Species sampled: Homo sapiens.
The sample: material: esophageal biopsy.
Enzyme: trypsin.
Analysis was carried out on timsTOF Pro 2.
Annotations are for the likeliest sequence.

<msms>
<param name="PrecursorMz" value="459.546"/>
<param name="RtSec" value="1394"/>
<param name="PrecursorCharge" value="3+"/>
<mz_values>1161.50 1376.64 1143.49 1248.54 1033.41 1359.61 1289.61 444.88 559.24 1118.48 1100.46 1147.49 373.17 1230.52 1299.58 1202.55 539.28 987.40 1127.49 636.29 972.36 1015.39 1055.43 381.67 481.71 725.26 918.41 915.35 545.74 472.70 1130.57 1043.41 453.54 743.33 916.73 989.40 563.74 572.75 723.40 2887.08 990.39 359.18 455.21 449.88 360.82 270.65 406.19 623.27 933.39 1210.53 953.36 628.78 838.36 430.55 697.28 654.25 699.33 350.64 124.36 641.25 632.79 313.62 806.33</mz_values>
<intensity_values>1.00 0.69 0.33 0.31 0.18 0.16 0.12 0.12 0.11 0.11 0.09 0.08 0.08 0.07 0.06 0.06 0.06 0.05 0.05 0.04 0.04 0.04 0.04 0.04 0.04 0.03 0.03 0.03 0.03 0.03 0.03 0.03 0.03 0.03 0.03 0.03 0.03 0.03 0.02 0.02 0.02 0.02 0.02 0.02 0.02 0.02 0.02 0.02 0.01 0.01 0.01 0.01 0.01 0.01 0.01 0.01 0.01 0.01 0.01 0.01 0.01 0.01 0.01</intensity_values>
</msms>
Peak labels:
y7 918.41
y9 +QD 1161.50
y10 +S 1248.54
b9 1143.49
b10 +S 1230.52
b9-17^2+ 563.74
prec-18^3+ 453.54
prec 1376.64
Peptide: KSQDM(ox)HDERSK (low)
Observed mass: 1375.616 Da